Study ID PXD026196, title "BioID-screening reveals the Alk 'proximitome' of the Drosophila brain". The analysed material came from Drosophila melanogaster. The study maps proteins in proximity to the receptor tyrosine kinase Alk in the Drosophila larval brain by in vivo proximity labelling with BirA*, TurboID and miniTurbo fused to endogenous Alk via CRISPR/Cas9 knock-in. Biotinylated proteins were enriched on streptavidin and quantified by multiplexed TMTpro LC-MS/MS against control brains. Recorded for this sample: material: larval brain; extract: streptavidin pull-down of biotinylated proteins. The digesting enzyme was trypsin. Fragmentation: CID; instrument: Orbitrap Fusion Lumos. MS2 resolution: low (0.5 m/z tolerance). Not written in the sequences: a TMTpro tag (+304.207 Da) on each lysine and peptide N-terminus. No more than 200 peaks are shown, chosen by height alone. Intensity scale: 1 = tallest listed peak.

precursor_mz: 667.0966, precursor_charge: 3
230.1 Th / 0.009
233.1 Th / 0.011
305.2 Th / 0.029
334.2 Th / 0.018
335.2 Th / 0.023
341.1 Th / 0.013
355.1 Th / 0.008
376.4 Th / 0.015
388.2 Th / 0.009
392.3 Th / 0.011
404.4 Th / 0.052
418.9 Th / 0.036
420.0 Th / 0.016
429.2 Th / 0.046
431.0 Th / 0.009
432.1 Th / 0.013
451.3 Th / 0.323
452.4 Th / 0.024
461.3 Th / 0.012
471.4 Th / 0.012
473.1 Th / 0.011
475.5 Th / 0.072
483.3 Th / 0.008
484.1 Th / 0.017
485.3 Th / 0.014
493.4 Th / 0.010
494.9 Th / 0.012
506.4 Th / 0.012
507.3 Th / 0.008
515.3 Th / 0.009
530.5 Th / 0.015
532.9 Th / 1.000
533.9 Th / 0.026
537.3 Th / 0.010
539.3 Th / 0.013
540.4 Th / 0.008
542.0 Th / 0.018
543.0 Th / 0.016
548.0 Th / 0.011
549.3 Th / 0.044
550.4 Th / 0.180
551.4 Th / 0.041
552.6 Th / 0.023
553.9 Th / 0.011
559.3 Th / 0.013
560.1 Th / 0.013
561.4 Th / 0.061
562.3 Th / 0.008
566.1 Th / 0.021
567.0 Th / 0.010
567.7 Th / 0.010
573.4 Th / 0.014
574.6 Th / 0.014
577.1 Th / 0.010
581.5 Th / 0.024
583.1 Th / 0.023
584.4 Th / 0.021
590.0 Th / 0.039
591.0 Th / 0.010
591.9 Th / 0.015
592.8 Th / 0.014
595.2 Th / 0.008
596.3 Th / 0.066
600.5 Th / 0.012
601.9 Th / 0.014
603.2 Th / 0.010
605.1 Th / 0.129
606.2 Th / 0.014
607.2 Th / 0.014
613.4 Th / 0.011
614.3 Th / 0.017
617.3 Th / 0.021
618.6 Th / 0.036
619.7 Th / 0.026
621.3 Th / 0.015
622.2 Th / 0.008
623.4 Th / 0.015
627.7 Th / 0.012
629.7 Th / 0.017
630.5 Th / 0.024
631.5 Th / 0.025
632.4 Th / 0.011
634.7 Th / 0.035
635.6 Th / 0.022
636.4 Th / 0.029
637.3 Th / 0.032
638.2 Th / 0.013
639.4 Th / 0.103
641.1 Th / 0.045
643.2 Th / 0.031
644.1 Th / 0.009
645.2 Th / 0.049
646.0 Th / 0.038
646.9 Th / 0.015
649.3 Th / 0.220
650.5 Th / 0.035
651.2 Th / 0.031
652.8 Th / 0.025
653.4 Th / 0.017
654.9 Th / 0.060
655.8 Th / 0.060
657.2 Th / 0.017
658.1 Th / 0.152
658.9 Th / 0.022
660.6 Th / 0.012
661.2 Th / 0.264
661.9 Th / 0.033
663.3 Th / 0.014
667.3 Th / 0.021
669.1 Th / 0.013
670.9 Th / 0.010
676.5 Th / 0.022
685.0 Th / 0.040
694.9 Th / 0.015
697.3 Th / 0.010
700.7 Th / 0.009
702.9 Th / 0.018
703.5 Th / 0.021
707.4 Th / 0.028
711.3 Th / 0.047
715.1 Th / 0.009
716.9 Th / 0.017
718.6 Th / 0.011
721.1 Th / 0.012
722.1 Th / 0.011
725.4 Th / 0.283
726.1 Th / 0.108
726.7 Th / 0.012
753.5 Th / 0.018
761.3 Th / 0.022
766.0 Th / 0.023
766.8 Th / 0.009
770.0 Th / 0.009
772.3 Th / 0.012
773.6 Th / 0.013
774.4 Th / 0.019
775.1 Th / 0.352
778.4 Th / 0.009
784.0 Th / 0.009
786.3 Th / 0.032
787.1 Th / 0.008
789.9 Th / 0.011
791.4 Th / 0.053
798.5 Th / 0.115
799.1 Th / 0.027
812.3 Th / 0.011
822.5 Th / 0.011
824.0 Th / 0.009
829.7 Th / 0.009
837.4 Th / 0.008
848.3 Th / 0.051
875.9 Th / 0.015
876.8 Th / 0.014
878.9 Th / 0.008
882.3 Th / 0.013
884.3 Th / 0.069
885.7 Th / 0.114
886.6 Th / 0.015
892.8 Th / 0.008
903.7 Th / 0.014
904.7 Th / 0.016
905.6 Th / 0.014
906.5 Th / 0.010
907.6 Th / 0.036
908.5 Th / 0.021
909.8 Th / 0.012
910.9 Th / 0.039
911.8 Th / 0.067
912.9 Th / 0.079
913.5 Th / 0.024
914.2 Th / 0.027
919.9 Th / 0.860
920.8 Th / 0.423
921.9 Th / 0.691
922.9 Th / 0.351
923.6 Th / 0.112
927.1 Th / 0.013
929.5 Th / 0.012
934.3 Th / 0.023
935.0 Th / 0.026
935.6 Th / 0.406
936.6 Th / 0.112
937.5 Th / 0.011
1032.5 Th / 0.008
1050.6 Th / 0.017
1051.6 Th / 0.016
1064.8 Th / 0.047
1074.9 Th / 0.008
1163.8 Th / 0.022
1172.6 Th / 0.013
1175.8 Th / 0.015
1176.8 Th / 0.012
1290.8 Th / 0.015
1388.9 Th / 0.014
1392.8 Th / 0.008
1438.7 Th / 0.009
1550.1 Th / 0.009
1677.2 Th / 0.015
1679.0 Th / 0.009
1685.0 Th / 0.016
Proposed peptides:
1. VKLDGSQLVK (0.99)
PTMs: only the fixed ones | Formula: C72[13C]21H162N16[15N]6O24 | Monoisotopic mass: 1998.2659 Da | Precursor error: +1.0 ppm | Bond coverage: 8 of 9 | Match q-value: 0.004 | Measured neutral mass: 1998.268 Da
Ion assignments: 451.3 is y1, 550.4 is y2, 935.6 is y6, 1163.8 is y8, 798.5 is y9²⁺, 404.4 is b1, 418.9 is b2²⁺, 475.5 is b3²⁺, 1064.8 is b4, 561.4 is b5²⁺, 605.1 is b6²⁺, 725.4 is b8²⁺, 775.1 is b9²⁺, 921.9 is a3, 532.9 is b4²⁺ or y9³⁺, 661.2 is parent-H2O³⁺, 452.4 is y1 13C, 551.4 is y2 13C, 936.6 is y6 13C